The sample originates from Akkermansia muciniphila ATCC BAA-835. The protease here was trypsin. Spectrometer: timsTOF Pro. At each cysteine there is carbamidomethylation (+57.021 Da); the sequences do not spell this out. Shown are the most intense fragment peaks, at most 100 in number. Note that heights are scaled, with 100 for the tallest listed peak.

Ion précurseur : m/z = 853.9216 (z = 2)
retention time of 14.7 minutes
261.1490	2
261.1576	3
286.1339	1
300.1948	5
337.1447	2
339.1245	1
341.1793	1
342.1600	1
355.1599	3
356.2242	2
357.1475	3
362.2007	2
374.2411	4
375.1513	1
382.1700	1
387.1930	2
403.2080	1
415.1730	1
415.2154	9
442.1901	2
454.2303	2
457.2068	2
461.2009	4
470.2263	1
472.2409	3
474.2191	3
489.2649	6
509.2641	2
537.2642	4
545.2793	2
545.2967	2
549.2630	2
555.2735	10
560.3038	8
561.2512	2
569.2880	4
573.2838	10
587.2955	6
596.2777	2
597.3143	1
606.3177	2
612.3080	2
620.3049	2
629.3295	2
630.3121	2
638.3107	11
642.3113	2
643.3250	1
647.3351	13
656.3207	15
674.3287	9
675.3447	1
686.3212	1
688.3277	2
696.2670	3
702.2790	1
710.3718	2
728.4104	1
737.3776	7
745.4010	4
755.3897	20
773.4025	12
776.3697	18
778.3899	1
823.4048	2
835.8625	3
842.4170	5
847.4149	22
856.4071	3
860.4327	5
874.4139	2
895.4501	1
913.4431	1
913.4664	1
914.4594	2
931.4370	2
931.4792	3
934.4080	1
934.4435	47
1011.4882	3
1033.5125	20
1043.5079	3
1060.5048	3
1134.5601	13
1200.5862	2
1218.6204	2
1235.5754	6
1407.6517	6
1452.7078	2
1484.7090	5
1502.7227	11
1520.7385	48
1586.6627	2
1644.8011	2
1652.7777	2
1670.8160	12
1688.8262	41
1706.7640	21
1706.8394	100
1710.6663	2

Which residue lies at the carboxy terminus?
Lysine [K].

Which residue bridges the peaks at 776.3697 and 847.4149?
The residue matching the gap of 71.0452 is alanine (A), residue mass 71.0371.

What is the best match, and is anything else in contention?
SVLDGTTVSAESADLNK
Chance of being right: 99%

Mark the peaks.
y2 261.1576 | y3 374.2411 | y4 489.2649 | y5 560.3038 | y6 647.3351 | y7 776.3697 | y8 847.4149 | y9 934.4435 | y10 1033.5125 | y11 1134.5601 | y14 1407.6517 | y15 1520.7385 | b3 300.1948 | b4 415.2154 | b5 472.2409 | b6 573.2838 | b7 674.3287 | b8 773.4025 | b9 860.4327 | b10 931.4792 | b11 1060.5048 | y6-H2O 629.3295 | y6-NH3 630.3121 | y13-NH3^2 638.3107 | y15-H2O 1502.7227 | b5-H2O 454.2303 | b6-H2O 555.2735 | b7-H2O 656.3207 | b8-H2O 755.3897 | b9-H2O 842.4170 | b10-H2O 913.4664 | b13-H2O 1200.5862 | a8 745.4010 | parent 1706.8394 | internal DGTT 375.1513

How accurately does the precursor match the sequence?
The calculated m/z comes out at 853.9258, for an error of -4.9 ppm.

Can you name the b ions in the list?
b3, b4, b5, b6, b7, b8, b9, b10 and b11.

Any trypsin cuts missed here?
No.